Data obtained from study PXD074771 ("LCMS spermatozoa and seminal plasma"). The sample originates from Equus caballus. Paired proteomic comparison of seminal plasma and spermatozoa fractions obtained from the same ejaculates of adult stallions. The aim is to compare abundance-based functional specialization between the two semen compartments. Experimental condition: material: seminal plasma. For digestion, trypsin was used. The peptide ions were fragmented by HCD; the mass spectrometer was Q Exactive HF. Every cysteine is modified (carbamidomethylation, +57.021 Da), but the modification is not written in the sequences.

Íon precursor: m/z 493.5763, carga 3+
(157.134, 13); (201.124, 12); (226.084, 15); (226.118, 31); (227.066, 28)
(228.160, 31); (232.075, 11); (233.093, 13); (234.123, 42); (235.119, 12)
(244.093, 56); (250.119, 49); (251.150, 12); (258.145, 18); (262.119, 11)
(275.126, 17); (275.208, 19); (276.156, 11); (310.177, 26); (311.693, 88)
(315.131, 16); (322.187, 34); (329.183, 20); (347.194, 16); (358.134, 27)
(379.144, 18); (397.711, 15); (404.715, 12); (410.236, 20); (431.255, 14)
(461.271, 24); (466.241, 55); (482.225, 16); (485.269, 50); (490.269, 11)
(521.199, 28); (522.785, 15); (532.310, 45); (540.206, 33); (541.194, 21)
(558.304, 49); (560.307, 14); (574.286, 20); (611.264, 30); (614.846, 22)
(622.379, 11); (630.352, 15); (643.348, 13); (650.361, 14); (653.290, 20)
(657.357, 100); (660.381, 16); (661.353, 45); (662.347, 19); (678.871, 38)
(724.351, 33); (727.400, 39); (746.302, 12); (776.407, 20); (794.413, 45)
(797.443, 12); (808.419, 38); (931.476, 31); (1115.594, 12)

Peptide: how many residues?
It has 13 residues.

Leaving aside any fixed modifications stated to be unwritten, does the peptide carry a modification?
No, none.

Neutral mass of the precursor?
The expression (m/z − 1.00728) × 3 evaluates to 1477.707 Da.

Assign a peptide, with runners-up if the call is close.
1. QDAQDLFEAGEKK, 99%

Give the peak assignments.
226.084 b2-H2O+, 227.066 b2-NH3+, 244.093 b2+, 258.145 y5-NH3++, 275.208 y2+, 315.131 b3+, 404.715 y7++, 461.271 y4+, 532.310 y5+, 540.206 b5-H2O+, 541.194 b5-NH3+, 574.286 y10-NH3++, 643.348 y6-H2O+, 653.290 b6-H2O+, 661.353 y6+, 808.419 y7+
Further peaks fit a co-eluting peptide: DQNYPGAIAIHHPNVAEK, 4+, precursor 494.25. Ions: 276.156 y2+, 347.194 y3+, 358.134 b3+, 521.199 b4+, 560.307 y5+, 657.357 y6+, 794.413 y7+, 931.476 y8+, 1115.594 y10+